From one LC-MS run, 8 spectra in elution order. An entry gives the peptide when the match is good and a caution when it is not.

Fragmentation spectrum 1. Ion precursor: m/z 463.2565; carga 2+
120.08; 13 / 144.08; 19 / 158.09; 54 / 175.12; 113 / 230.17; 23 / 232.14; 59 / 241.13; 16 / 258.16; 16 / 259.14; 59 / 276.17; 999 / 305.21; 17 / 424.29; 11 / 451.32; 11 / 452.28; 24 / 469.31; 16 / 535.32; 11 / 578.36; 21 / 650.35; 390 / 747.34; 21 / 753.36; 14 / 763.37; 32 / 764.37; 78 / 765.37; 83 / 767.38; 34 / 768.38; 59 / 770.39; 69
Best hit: unassigned

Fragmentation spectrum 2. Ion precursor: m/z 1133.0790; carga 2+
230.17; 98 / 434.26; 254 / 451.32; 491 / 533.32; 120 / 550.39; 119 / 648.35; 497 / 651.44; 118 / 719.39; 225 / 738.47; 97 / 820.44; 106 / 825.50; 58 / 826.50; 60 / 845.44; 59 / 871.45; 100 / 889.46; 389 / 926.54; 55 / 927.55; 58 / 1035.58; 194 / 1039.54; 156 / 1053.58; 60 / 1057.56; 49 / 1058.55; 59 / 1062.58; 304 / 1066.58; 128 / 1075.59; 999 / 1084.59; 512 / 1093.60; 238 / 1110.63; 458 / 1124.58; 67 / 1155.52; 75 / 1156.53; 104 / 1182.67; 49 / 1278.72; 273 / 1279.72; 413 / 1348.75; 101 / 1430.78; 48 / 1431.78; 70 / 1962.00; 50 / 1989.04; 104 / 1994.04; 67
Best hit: [TMTpro]-EVDATS[Phospho]PAPSTSSTVK[TMTpro] [firm, 98%]
Ions assigned:
230.17; 98 ? / 434.26; 254 b1 / 451.32; 491 y1 / 533.32; 120 b2 / 550.39; 119 y2 / 648.35; 497 b3 / 651.44; 118 y3 / 719.39; 225 b4 / 738.47; 97 y4 / 820.44; 106 b5 / 825.50; 58 y5 / 826.50; 60 y5 isotope / 845.44; 59 ? / 871.45; 100 ? / 889.46; 389 b6-H3PO4 / 926.54; 55 y6 / 927.55; 58 y6 isotope / 1035.58; 194 ? / 1039.54; 156 ? / 1053.58; 60 ? / 1057.56; 49 b8-H3PO4 / 1058.55; 59 ? / 1062.58; 304 ? / 1066.58; 128 ? / 1075.59; 999 ? / 1084.59; 512 ? / 1093.60; 238 y8-NH3 / 1110.63; 458 y8 / 1124.58; 67 ? / 1155.52; 75 b8 / 1156.53; 104 b8 isotope / 1182.67; 49 ? / 1278.72; 273 y10 / 1279.72; 413 y10 isotope / 1348.75; 101 ? / 1430.78; 48 ? / 1431.78; 70 ? / 1962.00; 50 ? / 1989.04; 104 ? / 1994.04; 67 ?

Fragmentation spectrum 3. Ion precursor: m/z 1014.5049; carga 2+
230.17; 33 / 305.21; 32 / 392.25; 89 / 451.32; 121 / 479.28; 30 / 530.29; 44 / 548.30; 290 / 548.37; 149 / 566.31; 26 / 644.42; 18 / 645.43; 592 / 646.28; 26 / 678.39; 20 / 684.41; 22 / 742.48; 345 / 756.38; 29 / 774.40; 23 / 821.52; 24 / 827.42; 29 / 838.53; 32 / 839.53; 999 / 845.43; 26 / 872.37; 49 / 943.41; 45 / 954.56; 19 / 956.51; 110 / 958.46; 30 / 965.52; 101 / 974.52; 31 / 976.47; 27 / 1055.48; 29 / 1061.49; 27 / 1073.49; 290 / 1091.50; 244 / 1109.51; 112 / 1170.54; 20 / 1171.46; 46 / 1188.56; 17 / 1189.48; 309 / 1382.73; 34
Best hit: [TMTpro]-SSS[Phospho]PEAMDPPPPK[TMTpro] [firm, 98%]
Ions assigned:
230.17; 33 ? / 305.21; 32 cleaved tag / 392.25; 89 b1 / 451.32; 121 y1 / 479.28; 30 b2 / 530.29; 44 ? / 548.30; 290 b3-H3PO4 / 548.37; 149 y2 / 566.31; 26 ? / 644.42; 18 ? / 645.43; 592 y3 / 646.28; 26 b3 / 678.39; 20 ? / 684.41; 22 ? / 742.48; 345 y4 / 756.38; 29 ? / 774.40; 23 b5-H3PO4 / 821.52; 24 ? / 827.42; 29 ? / 838.53; 32 ? / 839.53; 999 y5 / 845.43; 26 b6-H3PO4 / 872.37; 49 b5 / 943.41; 45 b6 / 954.56; 19 y6 / 956.51; 110 ? / 958.46; 30 ? / 965.52; 101 p-H3PO4 2+ / 974.52; 31 ? / 976.47; 27 b7-H3PO4 / 1055.48; 29 ? / 1061.49; 27 ? / 1073.49; 290 ? / 1091.50; 244 b8-H3PO4 / 1109.51; 112 ? / 1170.54; 20 ? / 1171.46; 46 b8-H2O / 1188.56; 17 b9-H3PO4 / 1189.48; 309 b8 / 1382.73; 34 y10

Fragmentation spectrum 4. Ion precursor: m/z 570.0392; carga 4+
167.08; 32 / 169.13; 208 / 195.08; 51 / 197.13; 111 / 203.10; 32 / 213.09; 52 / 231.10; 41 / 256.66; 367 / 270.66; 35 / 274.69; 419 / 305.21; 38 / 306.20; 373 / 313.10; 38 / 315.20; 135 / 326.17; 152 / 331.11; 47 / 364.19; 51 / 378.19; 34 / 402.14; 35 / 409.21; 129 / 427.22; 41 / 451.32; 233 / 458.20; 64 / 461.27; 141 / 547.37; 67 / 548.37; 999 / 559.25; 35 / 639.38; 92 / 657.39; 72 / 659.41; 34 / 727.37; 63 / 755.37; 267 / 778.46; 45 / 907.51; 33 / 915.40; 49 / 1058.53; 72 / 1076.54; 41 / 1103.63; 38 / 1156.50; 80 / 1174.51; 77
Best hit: [TMTpro]-SS[Phospho]PVC[Carbamidomethyl]STAPVETEPK[TMTpro] [good, 85%]; else [TMTpro]-S[Phospho]SPVC[Carbamidomethyl]STAPVETEPK[TMTpro] [speculative, 15%]
The site of the modification is ambiguous.
Ions assigned (best match):
167.08; 32 ? / 169.13; 208 PV-CO internal / 195.08; 51 ? / 197.13; 111 PV internal / 203.10; 32 ET-CO internal / 213.09; 52 ET-H2O internal / 231.10; 41 ET internal / 256.66; 367 ? / 270.66; 35 ? / 274.69; 419 y2 2+ / 305.21; 38 cleaved tag / 306.20; 373 ? / 313.10; 38 ? / 315.20; 135 ? / 326.17; 152 PVE internal / 331.11; 47 ? / 364.19; 51 ? / 378.19; 34 ? / 402.14; 35 ? / 409.21; 129 ? / 427.22; 41 PVET internal / 451.32; 233 y1 / 458.20; 64 ? / 461.27; 141 b2-H3PO4 / 547.37; 67 ? / 548.37; 999 y2 / 559.25; 35 b2 / 639.38; 92 ? / 657.39; 72 b4-H3PO4 / 659.41; 34 y3-H2O / 727.37; 63 a4 / 755.37; 267 b4 / 778.46; 45 y4 / 907.51; 33 y5 / 915.40; 49 b5 / 1058.53; 72 ? / 1076.54; 41 b8-H3PO4 / 1103.63; 38 y7 / 1156.50; 80 b8-H2O / 1174.51; 77 b8

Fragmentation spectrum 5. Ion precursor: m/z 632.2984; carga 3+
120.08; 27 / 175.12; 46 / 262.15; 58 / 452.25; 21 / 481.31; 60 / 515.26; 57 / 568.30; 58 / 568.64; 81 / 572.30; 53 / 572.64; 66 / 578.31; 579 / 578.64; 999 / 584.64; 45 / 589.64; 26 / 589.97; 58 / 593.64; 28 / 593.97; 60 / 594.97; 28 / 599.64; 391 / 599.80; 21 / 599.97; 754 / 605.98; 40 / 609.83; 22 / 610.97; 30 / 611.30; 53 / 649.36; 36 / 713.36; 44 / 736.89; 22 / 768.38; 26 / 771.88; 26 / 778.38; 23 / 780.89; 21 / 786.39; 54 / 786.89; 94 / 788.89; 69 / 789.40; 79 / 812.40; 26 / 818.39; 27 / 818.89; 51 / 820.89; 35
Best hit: [TMTpro]-M[Oxidation]FGGPGTASRPSS[Phospho]SR [tentative, 55%]; else [TMTpro]-M[Oxidation]FGGPGTASRPS[Phospho]SSR [speculative, 25%]; else [TMTpro]-M[Oxidation]FGGPGTAS[Phospho]RPSSSR [speculative, 10%]
The site of the modification is ambiguous.
Ions assigned (best match):
120.08; 27 imm F / 175.12; 46 y1 / 262.15; 58 y2 / 452.25; 21 b1 / 481.31; 60 ? / 515.26; 57 y5-H3PO4 / 568.30; 58 ? / 568.64; 81 ? / 572.30; 53 ? / 572.64; 66 ? / 578.31; 579 ? / 578.64; 999 ? / 584.64; 45 ? / 589.64; 26 ? / 589.97; 58 ? / 593.64; 28 ? / 593.97; 60 ? / 594.97; 28 ? / 599.64; 391 p-H3PO4 3+ / 599.80; 21 y13-H3PO4 2+ / 599.97; 754 p-H3PO4 3+ isotope / 605.98; 40 ? / 609.83; 22 ? / 610.97; 30 p-CH4SO 3+ / 611.30; 53 p-CH4SO 3+ isotope / 649.36; 36 b4-CH4SO / 713.36; 44 b4 / 736.89; 22 ? / 768.38; 26 b13-H3PO4 2+ / 771.88; 26 ? / 778.38; 23 ? / 780.89; 21 ? / 786.39; 54 ? / 786.89; 94 ? / 788.89; 69 ? / 789.40; 79 ? / 812.40; 26 ? / 818.39; 27 ? / 818.89; 51 ? / 820.89; 35 ?

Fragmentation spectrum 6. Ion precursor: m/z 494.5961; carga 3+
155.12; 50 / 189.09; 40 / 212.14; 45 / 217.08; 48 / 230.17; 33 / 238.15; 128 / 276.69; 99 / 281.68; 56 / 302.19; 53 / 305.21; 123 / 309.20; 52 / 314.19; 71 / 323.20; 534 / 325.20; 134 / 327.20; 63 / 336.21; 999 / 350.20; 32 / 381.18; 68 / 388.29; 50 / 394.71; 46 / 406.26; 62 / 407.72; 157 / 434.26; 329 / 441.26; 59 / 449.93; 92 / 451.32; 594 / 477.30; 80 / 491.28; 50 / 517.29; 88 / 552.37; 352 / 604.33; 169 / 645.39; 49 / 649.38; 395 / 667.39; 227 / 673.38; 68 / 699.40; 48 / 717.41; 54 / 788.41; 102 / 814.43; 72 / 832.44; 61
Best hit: [TMTpro]-ET[Phospho]SLDTK[TMTpro] [tentative, 55%]; else [TMTpro]-ETS[Phospho]LDTK[TMTpro] [tentative, 45%]
The site of the modification is ambiguous.
Ions assigned (best match):
155.12; 50 ? / 189.09; 40 DT-CO internal / 212.14; 45 ? / 217.08; 48 DT internal / 230.17; 33 ? / 238.15; 128 ? / 276.69; 99 y2 2+ / 281.68; 56 ? / 302.19; 53 ? / 305.21; 123 cleaved tag / 309.20; 52 ? / 314.19; 71 ? / 323.20; 534 ? / 325.20; 134 y3-H2O 2+ / 327.20; 63 ? / 336.21; 999 ? / 350.20; 32 ? / 381.18; 68 ? / 388.29; 50 ? / 394.71; 46 ? / 406.26; 62 a1 / 407.72; 157 ? / 434.26; 329 b1 / 441.26; 59 ? / 449.93; 92 ? / 451.32; 594 y1 / 477.30; 80 ? / 491.28; 50 ? / 517.29; 88 b2-H3PO4 / 552.37; 352 y2 / 604.33; 169 b3-H3PO4 / 645.39; 49 ? / 649.38; 395 y3-H2O / 667.39; 227 y3 / 673.38; 68 ? / 699.40; 48 ? / 717.41; 54 b4-H3PO4 / 788.41; 102 ? / 814.43; 72 ? / 832.44; 61 b5-H3PO4

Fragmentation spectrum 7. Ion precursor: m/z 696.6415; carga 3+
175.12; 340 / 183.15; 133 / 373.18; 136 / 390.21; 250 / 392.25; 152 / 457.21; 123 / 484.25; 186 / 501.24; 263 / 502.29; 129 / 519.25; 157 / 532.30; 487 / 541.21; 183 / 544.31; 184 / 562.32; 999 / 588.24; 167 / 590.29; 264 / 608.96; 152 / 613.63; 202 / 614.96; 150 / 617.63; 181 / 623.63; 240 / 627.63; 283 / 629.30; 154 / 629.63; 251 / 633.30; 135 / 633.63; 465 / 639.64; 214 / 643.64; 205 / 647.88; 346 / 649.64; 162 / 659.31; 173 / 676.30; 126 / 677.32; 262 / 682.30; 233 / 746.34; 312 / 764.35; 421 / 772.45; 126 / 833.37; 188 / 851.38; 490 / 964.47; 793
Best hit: unidentified

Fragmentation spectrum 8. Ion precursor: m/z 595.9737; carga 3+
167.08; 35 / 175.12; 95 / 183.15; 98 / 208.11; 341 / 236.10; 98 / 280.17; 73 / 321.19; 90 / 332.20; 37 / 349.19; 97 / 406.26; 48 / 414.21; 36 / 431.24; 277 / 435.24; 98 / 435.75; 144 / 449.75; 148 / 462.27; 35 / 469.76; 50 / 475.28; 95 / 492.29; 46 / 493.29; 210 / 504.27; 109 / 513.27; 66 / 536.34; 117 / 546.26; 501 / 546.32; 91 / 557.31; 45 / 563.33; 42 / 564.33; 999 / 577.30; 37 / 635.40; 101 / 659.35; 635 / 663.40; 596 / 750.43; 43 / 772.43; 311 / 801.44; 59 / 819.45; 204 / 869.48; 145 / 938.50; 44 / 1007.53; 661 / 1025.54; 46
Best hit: [TMTpro]-TSAVSS[Phospho]PLLDQQR [firm, 99%]
Ions assigned:
167.08; 35 ? / 175.12; 95 y1 / 183.15; 98 ? / 208.11; 341 ? / 236.10; 98 ? / 280.17; 73 ? / 321.19; 90 ? / 332.20; 37 ? / 349.19; 97 ? / 406.26; 48 b1 / 414.21; 36 y3-NH3 / 431.24; 277 y3 / 435.24; 98 y7 2+ / 435.75; 144 ? / 449.75; 148 ? / 462.27; 35 ? / 469.76; 50 y8-H3PO4 2+ / 475.28; 95 b2-H2O / 492.29; 46 ? / 493.29; 210 b2 / 504.27; 109 ? / 513.27; 66 y9-H3PO4 2+ / 536.34; 117 a3 / 546.26; 501 y4 / 546.32; 91 b3-H2O / 557.31; 45 ? / 563.33; 42 ? / 564.33; 999 b3 / 577.30; 37 ? / 635.40; 101 a4 / 659.35; 635 y5 / 663.40; 596 b4 / 750.43; 43 b5 / 772.43; 311 y6 / 801.44; 59 ? / 819.45; 204 b6-H3PO4 / 869.48; 145 y7 / 938.50; 44 y8-H3PO4 / 1007.53; 661 ? / 1025.54; 46 y9-H3PO4

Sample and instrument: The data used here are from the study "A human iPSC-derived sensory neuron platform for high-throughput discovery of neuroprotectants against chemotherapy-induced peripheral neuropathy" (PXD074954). Sample origin: Homo sapiens. SDS lysis, reduction/alkylation, methanol/chloroform precipitation, Lys-C/trypsin digestion, Fe-NTA phosphopeptide enrichment, TMTpro 18plex labelling, high-pH reversed-phase fractionation into 24 fractions, LC-MS/MS on Orbitrap Ascend. The sample: run type: fraction series; extract: Fe-NTA phosphopeptide enrichment; fraction: 11. Proteolytic enzyme: trypsin. Measured on Orbitrap Ascend (HCD).